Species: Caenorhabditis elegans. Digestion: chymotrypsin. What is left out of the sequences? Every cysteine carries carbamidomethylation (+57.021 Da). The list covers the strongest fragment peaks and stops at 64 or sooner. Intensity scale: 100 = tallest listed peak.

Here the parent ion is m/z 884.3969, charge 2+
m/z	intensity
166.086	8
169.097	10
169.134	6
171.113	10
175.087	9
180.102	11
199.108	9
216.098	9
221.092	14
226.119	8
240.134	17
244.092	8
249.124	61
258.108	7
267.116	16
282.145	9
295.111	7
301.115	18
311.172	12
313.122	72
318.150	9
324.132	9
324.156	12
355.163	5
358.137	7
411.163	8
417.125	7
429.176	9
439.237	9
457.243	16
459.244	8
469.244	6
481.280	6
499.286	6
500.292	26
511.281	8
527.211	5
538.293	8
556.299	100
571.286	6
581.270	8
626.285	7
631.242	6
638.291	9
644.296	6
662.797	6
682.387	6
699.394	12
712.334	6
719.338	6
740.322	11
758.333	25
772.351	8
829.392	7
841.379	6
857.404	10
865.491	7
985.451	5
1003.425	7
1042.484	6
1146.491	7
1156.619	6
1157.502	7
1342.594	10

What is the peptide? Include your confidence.
* VNKDGEDVGAGDQGIM(+15.99)F	high, 99%

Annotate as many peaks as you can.
166.09: y1, 244.09: internal AGD, 249.12: y2-CH4SO, 295.11: y2-H2O, 301.12: internal GDQ, 313.12: y2, 318.15: internal GIM(+15.99), 358.14: internal GDQG, 417.13: internal DGED, 439.24: b4-H2O, 457.24: b4, 626.29: b6-NH3, 662.80: b14-H2O(2+), 719.34: b15-H2O(2+), 740.32: b7-H2O, 758.33: b7, 857.40: b8, 985.45: b10, 1042.48: b11, 1157.50: b12, 1342.59: b14

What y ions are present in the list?
y1 and y2.

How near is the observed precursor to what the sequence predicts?
From the calculated m/z, 884.3963, an error of +0.6 ppm follows.

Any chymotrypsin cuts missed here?
Missed cleavages: none.